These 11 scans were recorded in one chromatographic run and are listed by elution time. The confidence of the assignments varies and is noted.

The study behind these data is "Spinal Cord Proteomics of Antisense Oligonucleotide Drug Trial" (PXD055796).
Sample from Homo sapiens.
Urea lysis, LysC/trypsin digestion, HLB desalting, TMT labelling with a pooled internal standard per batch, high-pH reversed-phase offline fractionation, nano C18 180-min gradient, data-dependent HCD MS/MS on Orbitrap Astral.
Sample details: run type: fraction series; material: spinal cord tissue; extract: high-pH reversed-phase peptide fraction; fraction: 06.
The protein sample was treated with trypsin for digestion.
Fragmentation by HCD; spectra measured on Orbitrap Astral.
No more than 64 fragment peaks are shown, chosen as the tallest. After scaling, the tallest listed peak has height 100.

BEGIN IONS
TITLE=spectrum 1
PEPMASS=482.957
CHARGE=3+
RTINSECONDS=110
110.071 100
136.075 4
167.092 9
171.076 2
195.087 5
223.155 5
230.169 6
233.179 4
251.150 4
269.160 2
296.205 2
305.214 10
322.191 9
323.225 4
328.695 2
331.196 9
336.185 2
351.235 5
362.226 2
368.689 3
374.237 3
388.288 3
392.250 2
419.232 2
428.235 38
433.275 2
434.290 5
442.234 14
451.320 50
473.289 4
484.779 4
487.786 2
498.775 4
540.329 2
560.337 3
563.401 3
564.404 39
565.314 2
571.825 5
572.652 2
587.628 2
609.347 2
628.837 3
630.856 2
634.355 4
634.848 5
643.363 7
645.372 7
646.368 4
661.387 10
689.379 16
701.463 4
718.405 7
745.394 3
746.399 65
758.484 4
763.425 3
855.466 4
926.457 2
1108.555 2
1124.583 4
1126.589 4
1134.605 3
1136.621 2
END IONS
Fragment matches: {"451.320": "y1 +K(tmtpro)", "564.404": "y2 +L", "701.463": "y3 +H", "351.235": "y3 2+", "758.484": "y4 +G", "487.786": "y6 2+ +SE", "374.237": "b1 +(tmtpro)-S(-h2o)", "560.337": "b3 +VS", "689.379": "b4 +E", "746.399": "b5 +G", "442.234": "b6 2+ +H", "498.775": "b7 2+ +L", "434.290": "y1-NH3", "661.387": "a4", "718.405": "a5", "167.092": "internal GH-CO", "195.087": "internal GH", "223.155": "internal HL-CO", "251.150": "internal HL", "110.071": "immonium H", "305.214": "intact tag"}
Call: (tmtpro)-S(-h2o)VSEGHLK(tmtpro)
Confidence: about even, 40%
Close rivals: (tmtpro)-SVS(-h2o)EGHLK(tmtpro), less likely, 30%; (tmtpro)-SVSE(-h2o)GHLK(tmtpro), less likely, 15%; something else, less likely, 15%
The fragments leave the site open.
From protein: Glial fibrillary acidic protein (GFAP, P14136)
Organism: Homo sapiens
Measured neutral mass: 1445.849 Da

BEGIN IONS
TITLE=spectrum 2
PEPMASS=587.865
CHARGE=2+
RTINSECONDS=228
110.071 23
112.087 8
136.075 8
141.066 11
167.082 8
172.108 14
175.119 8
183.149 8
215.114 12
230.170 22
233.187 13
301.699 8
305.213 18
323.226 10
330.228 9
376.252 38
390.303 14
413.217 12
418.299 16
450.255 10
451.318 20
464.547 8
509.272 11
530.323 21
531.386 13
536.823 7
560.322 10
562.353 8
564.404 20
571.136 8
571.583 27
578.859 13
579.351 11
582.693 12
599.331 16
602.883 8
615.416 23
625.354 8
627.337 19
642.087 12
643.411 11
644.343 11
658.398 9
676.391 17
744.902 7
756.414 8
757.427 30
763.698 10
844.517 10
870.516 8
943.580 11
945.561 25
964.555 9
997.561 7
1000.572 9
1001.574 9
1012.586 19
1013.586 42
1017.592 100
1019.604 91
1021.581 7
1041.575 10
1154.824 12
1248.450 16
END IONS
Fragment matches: {"175.119": "y1 +R", "644.343": "y7", "757.427": "y8 +I", "418.299": "b1 +(tmtpro)-L", "531.386": "b2 +I", "844.517": "b6", "943.580": "b7 +V", "215.114": "y2-NH3", "390.303": "a1", "578.859": "parent-H2O 2+", "579.351": "parent-NH3 2+", "112.087": "immonium R-NH3", "305.213": "intact tag"}
Call: (tmtpro)-LIGAQGVGR
Confidence: more likely than not, 70%
Close rivals: something else, less likely, 30%
Measured neutral mass: 1173.715 Da

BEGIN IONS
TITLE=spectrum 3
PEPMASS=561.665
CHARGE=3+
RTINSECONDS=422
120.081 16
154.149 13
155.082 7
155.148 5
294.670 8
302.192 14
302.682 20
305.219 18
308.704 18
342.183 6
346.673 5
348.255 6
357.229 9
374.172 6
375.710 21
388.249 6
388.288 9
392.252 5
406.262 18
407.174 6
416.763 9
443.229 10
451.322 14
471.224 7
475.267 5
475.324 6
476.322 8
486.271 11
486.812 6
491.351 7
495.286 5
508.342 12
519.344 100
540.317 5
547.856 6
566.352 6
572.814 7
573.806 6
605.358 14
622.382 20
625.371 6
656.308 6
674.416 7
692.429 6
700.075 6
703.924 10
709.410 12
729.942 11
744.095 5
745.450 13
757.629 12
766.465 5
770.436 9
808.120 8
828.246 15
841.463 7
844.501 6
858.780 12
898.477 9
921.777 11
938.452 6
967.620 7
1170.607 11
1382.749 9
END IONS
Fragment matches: {"451.322": "y1 +K(tmtpro)", "508.342": "y2 +G", "622.382": "y3 +N", "406.262": "b1 +(tmtpro)-T", "519.344": "b2 +L", "605.358": "y3-NH3", "573.806": "y8-NH3 2+", "491.351": "a2", "342.183": "internal PPF", "374.172": "internal PFE", "471.224": "internal PPFE", "120.081": "immonium F"}
Call: (tmtpro)-TLPPFEANGK(tmtpro) with an M+1 precursor
Confidence: almost certain, 99%
Close rivals: none found
Modified residues: a TMTpro tag on the N-terminus and a TMTpro tag on K10
Molecular formula: C65[13C]14H126N14[15N]4O21
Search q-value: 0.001
From protein: Interleukin-6 receptor subunit beta (IL6ST, P40189)
Organism: Homo sapiens
Measured neutral mass: 1681.973 Da (M+1 peak)

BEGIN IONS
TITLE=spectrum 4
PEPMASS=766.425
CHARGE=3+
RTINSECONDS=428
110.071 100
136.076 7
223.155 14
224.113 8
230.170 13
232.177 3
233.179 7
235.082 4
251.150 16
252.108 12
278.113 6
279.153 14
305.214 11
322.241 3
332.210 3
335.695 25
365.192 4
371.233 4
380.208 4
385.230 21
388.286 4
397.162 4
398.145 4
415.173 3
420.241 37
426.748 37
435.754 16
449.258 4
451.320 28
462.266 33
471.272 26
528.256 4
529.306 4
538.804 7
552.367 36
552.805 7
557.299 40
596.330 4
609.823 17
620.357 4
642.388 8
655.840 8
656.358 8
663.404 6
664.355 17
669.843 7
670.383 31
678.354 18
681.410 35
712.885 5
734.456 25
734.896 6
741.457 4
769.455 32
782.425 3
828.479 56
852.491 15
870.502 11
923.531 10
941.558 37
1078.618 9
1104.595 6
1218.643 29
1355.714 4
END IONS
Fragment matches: {"451.320": "y1 +K(tmtpro)", "552.367": "y2 +T", "681.410": "y3 +E", "828.479": "y4 +F", "941.558": "y5 +L", "1078.618": "y6 +H", "420.241": "b1 +(tmtpro)-D", "557.299": "b2 +H", "279.153": "b2 2+", "670.383": "b3 +L", "335.695": "b3 2+", "769.455": "b4 +V", "385.230": "b4 2+", "870.502": "b5 +T", "435.754": "b5 2+", "471.272": "b6 2+ +A", "1104.595": "b7 +Y", "552.805": "b7 2+", "1218.643": "b8 +N", "609.823": "b8 2+", "678.354": "b9 2+ +H", "734.896": "b10 2+ +L", "663.404": "y3-H2O", "852.491": "b5-H2O", "426.748": "b5-H2O 2+", "923.531": "b6-H2O", "462.266": "b6-H2O 2+", "669.843": "b9-NH3 2+", "529.306": "a2", "642.388": "a3", "741.457": "a4", "223.155": "internal HL-CO", "224.113": "internal NH-CO", "251.150": "internal HL", "252.108": "internal NH", "278.113": "internal YN", "365.192": "internal NHL", "415.173": "internal YNH", "528.256": "internal YNHL", "110.071": "immonium H", "136.076": "immonium Y", "305.214": "intact tag"}
Call: (tmtpro)-DHLVTAYNHLFETK(tmtpro) with an M+1 precursor
Confidence: almost certain, 99%
Close rivals: none found
Modified residues: a TMTpro tag on the N-terminus and a TMTpro tag on K14
Molecular formula: C93[13C]14H164N22[15N]4O29
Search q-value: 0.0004
From protein: Peptidyl-prolyl cis-trans isomerase FKBP3 (FKBP3, Q00688)
Organism: Homo sapiens
Measured neutral mass: 2296.253 Da (M+1 peak)

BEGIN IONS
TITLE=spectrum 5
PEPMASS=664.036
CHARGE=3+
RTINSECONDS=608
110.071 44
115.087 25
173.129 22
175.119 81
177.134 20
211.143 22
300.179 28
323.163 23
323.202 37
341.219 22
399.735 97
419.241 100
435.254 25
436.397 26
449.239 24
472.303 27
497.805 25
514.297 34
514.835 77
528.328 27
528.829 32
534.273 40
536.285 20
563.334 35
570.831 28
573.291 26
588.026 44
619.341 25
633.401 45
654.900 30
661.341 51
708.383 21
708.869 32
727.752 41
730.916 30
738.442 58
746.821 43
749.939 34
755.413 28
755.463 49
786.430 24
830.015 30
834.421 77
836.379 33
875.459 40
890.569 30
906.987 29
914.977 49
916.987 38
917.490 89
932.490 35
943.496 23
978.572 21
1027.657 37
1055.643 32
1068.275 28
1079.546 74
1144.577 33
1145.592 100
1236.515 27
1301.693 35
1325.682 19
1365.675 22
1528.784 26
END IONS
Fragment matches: {"175.119": "y1 +R", "419.241": "y3 +ML", "534.273": "y4 +D", "1144.577": "y9", "1528.784": "y13", "323.202": "b3 2+ +(tmtpro)-RPS", "1055.643": "b7", "528.328": "b7 2+", "1027.657": "a7", "528.829": "b7 2+ iso1"}
Call: (tmtpro)-RPSVTPLVWDDMLR with an M+1 precursor
Confidence: almost certain, 99%
Close rivals: none found
Modified residues: a TMTpro tag on the N-terminus
Molecular formula: C83[13C]7H146N22[15N]2O24S
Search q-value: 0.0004
From protein: Hexosaminidase D (HEXD, Q8WVB3)
Organism: Homo sapiens
Measured neutral mass: 1989.086 Da (M+1 peak)

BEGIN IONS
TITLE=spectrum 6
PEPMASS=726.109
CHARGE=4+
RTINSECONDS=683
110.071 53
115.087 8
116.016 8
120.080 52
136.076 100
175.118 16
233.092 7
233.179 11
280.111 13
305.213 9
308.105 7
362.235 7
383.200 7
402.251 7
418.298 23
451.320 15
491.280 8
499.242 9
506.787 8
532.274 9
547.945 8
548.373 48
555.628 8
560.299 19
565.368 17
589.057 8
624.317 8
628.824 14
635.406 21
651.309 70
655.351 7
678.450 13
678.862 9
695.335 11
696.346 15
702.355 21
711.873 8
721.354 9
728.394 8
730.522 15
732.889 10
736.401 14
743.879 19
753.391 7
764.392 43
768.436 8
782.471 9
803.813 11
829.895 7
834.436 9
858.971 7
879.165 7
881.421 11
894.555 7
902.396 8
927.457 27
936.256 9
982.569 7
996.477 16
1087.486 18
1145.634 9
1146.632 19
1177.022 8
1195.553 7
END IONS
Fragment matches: {"451.320": "y1 +K(tmtpro)", "548.373": "y2 +P", "635.406": "y3 +S", "782.471": "y4 +F", "362.235": "b1 +(tmtpro)-G", "491.280": "b2 +E", "651.309": "b3 +C(cam)", "764.392": "b4 +L", "927.457": "b5 +Y", "1087.486": "b6 +C(cam)", "736.401": "a4", "721.354": "parent-NH3 4+", "280.111": "internal C(cam)F-CO", "308.105": "internal C(cam)F", "110.071": "immonium H", "120.080": "immonium F", "136.076": "immonium Y", "305.213": "intact tag"}
Call: (tmtpro)-GEC(cam)LYC(cam)FVTLC(cam)DGHTFSPK(tmtpro) with an M+2 precursor
Confidence: almost certain, 99%
Close rivals: none found
Modified residues: a TMTpro tag on the N-terminus, carbamidomethylation on C3, carbamidomethylation on C6, carbamidomethylation on C11 and a TMTpro tag on K19
Molecular formula: C116[13C]14H197N27[15N]4O37S3
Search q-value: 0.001
From protein: Acetyl-coenzyme A synthetase, cytoplasmic (ACSS2, Q9NR19)
Organism: Homo sapiens
Measured neutral mass: 2900.407 Da (M+2 peak)

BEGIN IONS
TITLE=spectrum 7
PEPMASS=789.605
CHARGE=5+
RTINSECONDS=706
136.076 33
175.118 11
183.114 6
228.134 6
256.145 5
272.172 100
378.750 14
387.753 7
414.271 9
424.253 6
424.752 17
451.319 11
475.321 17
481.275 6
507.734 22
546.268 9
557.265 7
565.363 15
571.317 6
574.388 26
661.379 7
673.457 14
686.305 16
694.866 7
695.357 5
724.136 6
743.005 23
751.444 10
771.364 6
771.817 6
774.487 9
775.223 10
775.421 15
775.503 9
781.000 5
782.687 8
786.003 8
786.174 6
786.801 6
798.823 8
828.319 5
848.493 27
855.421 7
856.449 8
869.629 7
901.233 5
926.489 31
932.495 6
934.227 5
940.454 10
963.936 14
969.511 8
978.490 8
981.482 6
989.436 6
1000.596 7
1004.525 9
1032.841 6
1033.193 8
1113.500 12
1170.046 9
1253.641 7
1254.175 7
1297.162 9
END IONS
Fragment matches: {"451.319": "y1 +K(tmtpro)", "565.363": "y2 +N", "751.444": "y3 +W", "848.493": "y4 +P", "424.752": "y4 2+", "856.449": "y19 3+", "1032.841": "y24 3+", "571.317": "b2 +(tmtpro)-HE", "546.268": "b6 2+", "1113.500": "b16 2+", "1170.046": "b17 2+ +I", "940.454": "b22 3+", "414.271": "a1", "786.003": "parent-NH3 5+", "228.134": "internal GIG", "424.253": "internal PVLN", "136.076": "immonium Y"}
Call: (tmtpro)-HEYIEDVGEC(cam)HNHMIGIGPVLNIYPWNK(tmtpro) with an M+1 precursor
Confidence: highly likely, 90%
Close rivals: none found
Modified residues: a TMTpro tag on the N-terminus, carbamidomethylation on C10 and a TMTpro tag on K28
Molecular formula: C166[13C]14H270N42[15N]4O49S2
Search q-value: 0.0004
From protein: Trimethyllysine dioxygenase, mitochondrial (TMLHE, Q9NVH6)
Organism: Homo sapiens
Measured neutral mass: 3942.989 Da (M+1 peak)

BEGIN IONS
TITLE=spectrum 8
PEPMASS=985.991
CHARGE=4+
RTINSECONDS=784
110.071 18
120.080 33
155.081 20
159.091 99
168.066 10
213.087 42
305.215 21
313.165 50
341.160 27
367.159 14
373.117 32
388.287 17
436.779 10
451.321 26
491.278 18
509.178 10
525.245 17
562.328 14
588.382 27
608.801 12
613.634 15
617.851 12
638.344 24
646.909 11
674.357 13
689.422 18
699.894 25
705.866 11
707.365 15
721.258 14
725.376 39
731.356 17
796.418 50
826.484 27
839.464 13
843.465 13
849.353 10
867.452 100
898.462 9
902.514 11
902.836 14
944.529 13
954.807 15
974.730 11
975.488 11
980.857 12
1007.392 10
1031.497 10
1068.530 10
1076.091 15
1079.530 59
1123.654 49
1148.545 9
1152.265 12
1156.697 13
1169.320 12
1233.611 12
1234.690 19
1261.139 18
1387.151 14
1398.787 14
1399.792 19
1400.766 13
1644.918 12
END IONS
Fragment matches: {"451.321": "y1 +K(tmtpro)", "588.382": "y2 +H", "689.422": "y3 +T", "826.484": "y4 +H", "1123.654": "y7 +PSL", "562.328": "y7 2+", "1398.787": "y9 +FQ", "699.894": "y9 2+", "1644.918": "y11 +FV", "944.529": "y14 2+ +SGV", "1261.139": "y19 2+", "491.278": "b2 +(tmtpro)-GE", "638.344": "b3 +F", "725.376": "b4 +S", "796.418": "b5 +A", "867.452": "b6 +A", "1079.530": "b8 +PD", "1233.611": "b10 +PG", "1234.690": "y8-NH3", "617.851": "y8-NH3 2+", "707.365": "b4-H2O", "839.464": "a6", "155.081": "internal PG", "213.087": "internal PD", "341.160": "internal PGW", "367.159": "internal PDPG", "373.117": "internal PDC(cam)", "509.178": "internal C(cam)FNS", "721.258": "internal PDC(cam)FNS", "110.071": "immonium H", "120.080": "immonium F", "159.091": "immonium W", "305.215": "intact tag", "1399.792": "y9 iso1"}
Call: (tmtpro)-GEFSAAPDPGWPDC(cam)FNSGVFVFQPSLHTHK(tmtpro) with an M+1 precursor
Confidence: almost certain, 99%
Close rivals: none found
Modified residues: a TMTpro tag on the N-terminus, carbamidomethylation on C14 and a TMTpro tag on K30
Molecular formula: C169[13C]14H261N41[15N]4O50S
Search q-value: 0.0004
From protein: Glycogenin-2 (GYG2, O15488)
Organism: Homo sapiens
Measured neutral mass: 3939.935 Da (M+1 peak)

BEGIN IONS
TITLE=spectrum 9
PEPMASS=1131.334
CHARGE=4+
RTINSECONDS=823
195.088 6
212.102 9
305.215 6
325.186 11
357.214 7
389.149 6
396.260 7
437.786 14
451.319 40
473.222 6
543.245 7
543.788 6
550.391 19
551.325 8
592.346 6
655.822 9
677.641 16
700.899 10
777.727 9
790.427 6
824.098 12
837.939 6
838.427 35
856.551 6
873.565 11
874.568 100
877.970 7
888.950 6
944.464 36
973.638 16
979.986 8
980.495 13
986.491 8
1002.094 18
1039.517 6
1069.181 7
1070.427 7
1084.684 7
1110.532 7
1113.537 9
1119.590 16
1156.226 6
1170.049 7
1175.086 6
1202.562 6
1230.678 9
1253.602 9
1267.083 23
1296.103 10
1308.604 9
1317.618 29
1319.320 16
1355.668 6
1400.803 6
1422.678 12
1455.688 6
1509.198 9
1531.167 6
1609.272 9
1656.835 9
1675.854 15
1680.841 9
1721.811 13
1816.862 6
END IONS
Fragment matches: {"451.319": "y1 +K(tmtpro)", "550.391": "y2 +V", "874.568": "y5 +PNI", "437.786": "y5 2+", "973.638": "y6 +V", "551.325": "b7 2+", "1400.803": "b9 +WL", "700.899": "b9 2+", "1675.854": "b11 +C(cam)D", "838.427": "b11 2+", "944.464": "b13 2+ +PD", "979.986": "b14 2+ +A", "1202.562": "b18 2+", "1267.083": "b19 2+ +E", "1317.618": "b20 2+ +T", "1422.678": "b22 2+ +PL", "1084.684": "y7-NH3", "1609.272": "y26-NH3 2+", "1308.604": "b20-H2O 2+", "212.102": "internal PN", "325.186": "internal PVQ", "389.149": "internal LC(cam)D", "305.215": "intact tag", "980.495": "b14 2+ iso1"}
Call: (tmtpro)-QTRPVQSWLC(cam)DPDAMEQGETPLTM(ox)LQSQVPNIVK(tmtpro) with an M+1 precursor
Confidence: highly likely, 85%
Close rivals: something else, less likely, 15%
Modified residues: a TMTpro tag on the N-terminus, carbamidomethylation on C10, oxidation on M24 and a TMTpro tag on K34
Molecular formula: C183[13C]14H320N48[15N]4O62S3
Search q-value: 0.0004
From protein: Cullin-associated NEDD8-dissociated protein 1 (CAND1, Q86VP6)
Organism: Homo sapiens
Measured neutral mass: 4521.307 Da (M+1 peak)

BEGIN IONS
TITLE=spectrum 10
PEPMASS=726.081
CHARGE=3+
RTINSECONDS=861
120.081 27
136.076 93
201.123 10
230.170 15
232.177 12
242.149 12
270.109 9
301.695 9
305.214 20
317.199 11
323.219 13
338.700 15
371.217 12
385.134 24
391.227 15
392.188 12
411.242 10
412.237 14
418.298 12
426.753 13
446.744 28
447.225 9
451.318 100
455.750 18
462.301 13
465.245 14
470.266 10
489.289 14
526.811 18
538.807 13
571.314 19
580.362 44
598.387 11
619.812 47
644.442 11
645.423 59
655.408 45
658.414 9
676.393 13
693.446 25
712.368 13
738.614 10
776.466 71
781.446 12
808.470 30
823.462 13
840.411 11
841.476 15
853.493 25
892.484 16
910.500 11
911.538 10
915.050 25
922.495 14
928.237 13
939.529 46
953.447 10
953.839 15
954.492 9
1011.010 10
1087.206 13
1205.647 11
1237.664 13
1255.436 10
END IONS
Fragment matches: {"451.318": "y1 +K(tmtpro)", "580.362": "y2 +E", "693.446": "y3 +L", "808.470": "y4 +D", "418.298": "b1 +(tmtpro)-L", "645.423": "b3 +NL", "776.466": "b4 +M", "939.529": "b5 +Y", "922.495": "b5-NH3", "911.538": "a5", "136.076": "immonium Y", "305.214": "intact tag"}
Call: (tmtpro)-LNLMYIDSIDLEK(tmtpro) with an M+1 precursor
Confidence: almost certain, 99%
Close rivals: none found
Modified residues: a TMTpro tag on the N-terminus and a TMTpro tag on K13
Molecular formula: C86[13C]14H165N17[15N]4O29S
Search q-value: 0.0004
From protein: CTP synthase 2 (CTPS2, Q9NRF8)
Organism: Homo sapiens
Measured neutral mass: 2175.221 Da (M+1 peak)

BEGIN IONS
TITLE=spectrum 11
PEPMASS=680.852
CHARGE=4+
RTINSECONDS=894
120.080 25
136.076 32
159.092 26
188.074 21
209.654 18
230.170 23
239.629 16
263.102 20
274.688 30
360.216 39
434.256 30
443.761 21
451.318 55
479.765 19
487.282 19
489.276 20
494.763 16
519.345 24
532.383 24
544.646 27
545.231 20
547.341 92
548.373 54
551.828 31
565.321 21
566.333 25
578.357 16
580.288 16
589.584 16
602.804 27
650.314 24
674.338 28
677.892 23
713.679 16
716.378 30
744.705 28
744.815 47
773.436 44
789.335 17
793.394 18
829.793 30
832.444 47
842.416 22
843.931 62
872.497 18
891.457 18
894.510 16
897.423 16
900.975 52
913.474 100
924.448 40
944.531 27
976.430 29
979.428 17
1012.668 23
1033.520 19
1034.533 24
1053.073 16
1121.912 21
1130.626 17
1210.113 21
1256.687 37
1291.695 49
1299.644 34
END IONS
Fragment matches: {"489.276": "y4", "1033.520": "y8", "1299.644": "y10 +HE", "650.314": "y10 2+", "924.448": "y15 2+", "434.256": "b1 +(tmtpro)-E", "547.341": "b2 +L", "773.436": "b4 +PE", "872.497": "b5 +V", "843.931": "b12 2+", "1256.687": "b9-NH3", "891.457": "b13-H2O 2+", "519.345": "a2", "120.080": "immonium F", "159.092": "immonium W", "1034.533": "y8 iso1"}
Call: (tmtpro)-ELPEVTNSVFHEINMWVSQR with an M+1 precursor
Confidence: more likely than not, 75%
Close rivals: something else, less likely, 25%
Measured neutral mass: 2719.379 Da (M+1 peak)